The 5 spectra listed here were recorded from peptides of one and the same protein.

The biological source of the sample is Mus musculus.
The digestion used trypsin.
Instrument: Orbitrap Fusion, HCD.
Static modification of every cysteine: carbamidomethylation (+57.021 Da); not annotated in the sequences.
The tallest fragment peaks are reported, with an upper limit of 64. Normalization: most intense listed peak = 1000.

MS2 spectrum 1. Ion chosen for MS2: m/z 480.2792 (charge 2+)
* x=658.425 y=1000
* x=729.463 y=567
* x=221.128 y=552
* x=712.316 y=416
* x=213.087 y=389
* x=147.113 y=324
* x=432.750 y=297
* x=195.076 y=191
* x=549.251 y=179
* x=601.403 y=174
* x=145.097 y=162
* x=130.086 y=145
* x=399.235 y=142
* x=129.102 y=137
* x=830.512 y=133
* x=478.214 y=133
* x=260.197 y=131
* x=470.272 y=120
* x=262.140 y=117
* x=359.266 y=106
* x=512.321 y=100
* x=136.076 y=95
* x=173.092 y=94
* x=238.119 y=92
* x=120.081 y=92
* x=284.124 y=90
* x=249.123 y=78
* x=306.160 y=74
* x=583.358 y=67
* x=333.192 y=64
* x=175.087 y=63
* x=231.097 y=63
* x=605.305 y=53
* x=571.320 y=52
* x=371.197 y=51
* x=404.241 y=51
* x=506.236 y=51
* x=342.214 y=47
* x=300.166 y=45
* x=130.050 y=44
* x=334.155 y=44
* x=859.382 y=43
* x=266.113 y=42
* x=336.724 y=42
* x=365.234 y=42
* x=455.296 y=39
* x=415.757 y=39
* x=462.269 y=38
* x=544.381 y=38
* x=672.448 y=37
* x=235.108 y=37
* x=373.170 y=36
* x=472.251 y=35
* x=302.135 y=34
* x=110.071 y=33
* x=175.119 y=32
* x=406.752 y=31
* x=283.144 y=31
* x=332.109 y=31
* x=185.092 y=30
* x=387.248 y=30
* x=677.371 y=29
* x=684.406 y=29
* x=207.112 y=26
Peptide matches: {"[Acetyl]-STAGK[GG]VIK": 0.99}
What each peak is: 129.10 y1-H2O; 130.05 b1; 130.09 y1-NH3; 145.10 int TA-CO; 147.11 y1; 173.09 int TA; 213.09 b2-H2O; 231.10 b2; 260.20 y2; 284.12 b3-H2O; 300.17 int GK[GG]; 302.14 b3; 342.21 int K[GG]V; 359.27 y3; 365.23 y6^2; 399.24 int GK[GG]V; 406.75 y7-H2O^2; 415.76 y7^2; 455.30 int K[GG]VI; 470.27 int AGK[GG]V; 472.25 int TAGK[GG]; 512.32 int GK[GG]VI; 601.40 y4; 658.43 y5; 729.46 y6; 830.51 y7

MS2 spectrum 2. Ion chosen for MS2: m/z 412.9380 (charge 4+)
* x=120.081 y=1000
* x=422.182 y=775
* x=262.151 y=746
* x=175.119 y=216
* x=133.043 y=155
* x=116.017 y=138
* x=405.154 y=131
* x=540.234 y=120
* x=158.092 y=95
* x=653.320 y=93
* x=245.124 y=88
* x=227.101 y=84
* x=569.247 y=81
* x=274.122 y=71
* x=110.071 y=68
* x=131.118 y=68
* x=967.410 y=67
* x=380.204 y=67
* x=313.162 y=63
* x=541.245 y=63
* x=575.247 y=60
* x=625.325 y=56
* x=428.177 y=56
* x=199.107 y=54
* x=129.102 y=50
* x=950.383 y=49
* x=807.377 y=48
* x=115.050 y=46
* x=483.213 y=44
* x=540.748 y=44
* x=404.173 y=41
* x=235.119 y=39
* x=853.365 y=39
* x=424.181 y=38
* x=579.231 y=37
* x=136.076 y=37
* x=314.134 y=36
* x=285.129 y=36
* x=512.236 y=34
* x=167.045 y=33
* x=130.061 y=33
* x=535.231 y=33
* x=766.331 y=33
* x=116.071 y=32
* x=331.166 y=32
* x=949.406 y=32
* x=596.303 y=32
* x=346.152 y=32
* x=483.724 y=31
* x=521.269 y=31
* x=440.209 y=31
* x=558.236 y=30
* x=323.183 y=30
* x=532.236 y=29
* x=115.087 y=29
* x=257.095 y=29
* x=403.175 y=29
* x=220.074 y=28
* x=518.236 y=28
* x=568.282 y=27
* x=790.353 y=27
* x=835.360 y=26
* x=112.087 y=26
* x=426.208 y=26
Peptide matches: {"ICK[GG]HPESNFCSR": 0.99}
What each peak is: 110.07 imm H; 112.09 imm R-NH3; 120.08 imm F; 133.04 imm C(cam); 158.09 y1-NH3; 175.12 y1; 199.11 int PE-CO; 227.10 int PE; 235.12 int HP; 245.12 y2-NH3; 262.15 y2; 274.12 b2; 285.13 y4^2; 314.13 int PES; 380.20 int K[GG]H; 403.18 int CK[GG]; 404.17 y3-H2O; 405.15 y3-NH3; 422.18 y3; 428.18 int PESN; 440.21 b6^2; 483.72 b7^2; 532.24 b8-NH3^2; 540.23 int CK[GG]H; 540.75 b8^2; 558.24 y9-H2O^2; 569.25 y4; 575.25 int PESNF; 625.33 a4; 653.32 b4

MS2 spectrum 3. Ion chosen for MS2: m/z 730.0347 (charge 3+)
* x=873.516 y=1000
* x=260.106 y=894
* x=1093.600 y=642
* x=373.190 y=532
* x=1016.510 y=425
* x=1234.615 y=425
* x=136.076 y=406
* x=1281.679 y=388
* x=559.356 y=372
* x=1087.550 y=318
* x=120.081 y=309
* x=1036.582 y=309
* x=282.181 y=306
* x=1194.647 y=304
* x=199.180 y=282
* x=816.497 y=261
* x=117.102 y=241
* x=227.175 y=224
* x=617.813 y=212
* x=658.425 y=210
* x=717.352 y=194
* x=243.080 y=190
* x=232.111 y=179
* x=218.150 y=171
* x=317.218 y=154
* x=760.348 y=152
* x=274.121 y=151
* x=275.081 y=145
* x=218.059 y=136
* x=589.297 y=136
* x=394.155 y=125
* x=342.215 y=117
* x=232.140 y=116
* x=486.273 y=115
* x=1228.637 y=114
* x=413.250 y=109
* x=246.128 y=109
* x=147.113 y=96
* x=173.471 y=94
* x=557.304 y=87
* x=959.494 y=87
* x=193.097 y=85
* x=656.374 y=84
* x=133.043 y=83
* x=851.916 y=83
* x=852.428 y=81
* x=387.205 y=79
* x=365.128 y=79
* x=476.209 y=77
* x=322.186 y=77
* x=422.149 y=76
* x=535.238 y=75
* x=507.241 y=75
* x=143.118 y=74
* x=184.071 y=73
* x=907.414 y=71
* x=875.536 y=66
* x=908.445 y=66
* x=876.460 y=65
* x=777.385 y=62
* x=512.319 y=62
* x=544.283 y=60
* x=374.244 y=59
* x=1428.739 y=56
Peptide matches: {"VCLIGCGFSTGYGSAVK[GG]VAK": 0.99}
What each peak is: 120.08 imm F; 133.04 imm C(cam); 136.08 imm Y; 147.11 y1; 199.18 int LI-CO; 218.06 int GC; 218.15 y2; 227.18 int LI; 232.11 a2; 246.13 int CL-CO; 260.11 b2; 274.12 int CL; 275.08 int GCG; 317.22 y3; 342.22 int VK[GG]; 365.13 int CGF; 373.19 b3; 387.21 int CLI; 413.25 int AVK[GG]; 422.15 int GCGF; 486.27 b4; 512.32 int AVK[GG]V; 559.36 y4; 658.43 y5; 760.35 b7; 816.50 y7; 851.92 y16^2; 873.52 y8; 907.41 b8; 1036.58 y9; 1093.60 y10; 1194.65 y11; 1281.68 y12; 1428.74 y13

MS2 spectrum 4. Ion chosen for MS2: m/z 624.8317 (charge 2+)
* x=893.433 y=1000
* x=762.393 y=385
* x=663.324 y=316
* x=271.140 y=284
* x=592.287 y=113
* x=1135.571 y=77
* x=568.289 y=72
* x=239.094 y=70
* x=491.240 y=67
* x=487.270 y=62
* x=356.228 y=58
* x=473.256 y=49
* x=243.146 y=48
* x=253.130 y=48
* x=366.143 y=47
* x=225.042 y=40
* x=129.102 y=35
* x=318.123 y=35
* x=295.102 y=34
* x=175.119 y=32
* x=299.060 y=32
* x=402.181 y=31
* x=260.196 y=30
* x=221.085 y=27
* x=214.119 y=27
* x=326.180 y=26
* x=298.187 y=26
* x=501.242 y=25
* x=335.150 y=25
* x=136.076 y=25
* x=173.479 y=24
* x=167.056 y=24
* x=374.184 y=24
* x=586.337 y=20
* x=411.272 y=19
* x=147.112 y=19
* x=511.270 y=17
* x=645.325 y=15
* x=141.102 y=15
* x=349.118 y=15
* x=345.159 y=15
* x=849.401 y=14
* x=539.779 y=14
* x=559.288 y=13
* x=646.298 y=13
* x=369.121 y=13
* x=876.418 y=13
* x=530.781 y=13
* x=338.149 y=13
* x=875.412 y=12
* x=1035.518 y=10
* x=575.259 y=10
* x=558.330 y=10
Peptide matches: {"IK[GG]MVATGVCR": 0.99}
What each peak is: 175.12 y1; 318.12 y2-NH3; 335.15 y2; 356.23 b2; 374.18 int K[GG]M; 473.26 int K[GG]MV; 487.27 b3; 491.24 y4; 559.29 y9-H2O^2; 568.29 y9^2; 575.26 y5-NH3; 586.34 b4; 592.29 y5; 646.30 y6-NH3; 663.32 y6; 762.39 y7; 893.43 y8; 1135.57 y9

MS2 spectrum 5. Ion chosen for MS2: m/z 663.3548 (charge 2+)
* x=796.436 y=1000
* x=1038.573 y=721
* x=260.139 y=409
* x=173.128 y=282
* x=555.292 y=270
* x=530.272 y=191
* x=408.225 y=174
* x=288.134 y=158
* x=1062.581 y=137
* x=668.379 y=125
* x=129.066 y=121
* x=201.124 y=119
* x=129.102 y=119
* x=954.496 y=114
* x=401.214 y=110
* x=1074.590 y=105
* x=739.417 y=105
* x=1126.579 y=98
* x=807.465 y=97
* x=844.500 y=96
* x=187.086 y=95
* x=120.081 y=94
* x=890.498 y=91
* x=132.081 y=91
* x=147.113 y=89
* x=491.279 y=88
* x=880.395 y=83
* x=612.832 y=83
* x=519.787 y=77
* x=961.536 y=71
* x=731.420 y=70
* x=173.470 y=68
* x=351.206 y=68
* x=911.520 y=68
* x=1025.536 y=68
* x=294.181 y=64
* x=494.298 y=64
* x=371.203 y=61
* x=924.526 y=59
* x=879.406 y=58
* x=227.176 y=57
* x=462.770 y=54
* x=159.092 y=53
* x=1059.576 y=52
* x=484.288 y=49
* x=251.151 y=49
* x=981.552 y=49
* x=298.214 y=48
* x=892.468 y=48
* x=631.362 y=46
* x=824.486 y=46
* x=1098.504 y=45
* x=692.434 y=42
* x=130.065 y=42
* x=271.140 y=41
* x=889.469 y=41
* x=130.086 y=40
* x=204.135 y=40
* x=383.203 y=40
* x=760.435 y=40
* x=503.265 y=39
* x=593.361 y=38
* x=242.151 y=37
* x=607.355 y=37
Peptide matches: {"TWK[GG]GAIFGGFK": 0.99}
What each peak is: 120.08 imm F; 129.07 int GA; 129.10 y1-H2O; 130.09 y1-NH3; 147.11 y1; 159.09 imm W; 242.15 int GAI; 260.14 a2; 288.13 b2; 294.18 y2; 351.21 y3; 371.20 int K[GG]GA; 408.23 y4; 484.29 int K[GG]GAI; 519.79 y9^2; 530.27 b3; 555.29 y5; 612.83 y10^2; 668.38 y6; 739.42 y7; 796.44 y8; 1038.57 y9
Likely also present: TVTAM[Oxidation]DVVYALK, charge 2, m/z 663.85; its peaks: 201.12 b2; 494.30 y4; 692.43 y6; 807.47 y7; 954.50 y8; 1025.54 y9; 1126.58 y10

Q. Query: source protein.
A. Alcohol dehydrogenase 1 (Adh1, P00329).

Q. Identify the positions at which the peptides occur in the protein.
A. STAGKVIK (2-9), IKMVATGVCR (39-48), ICKHPESNFCSR (103-114), VCLIGCGFSTGYGSAVKVAK (170-189), TWKGAIFGGFK (314-324).

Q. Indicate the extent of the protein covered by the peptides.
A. They cover 61 of 375 residues (16%).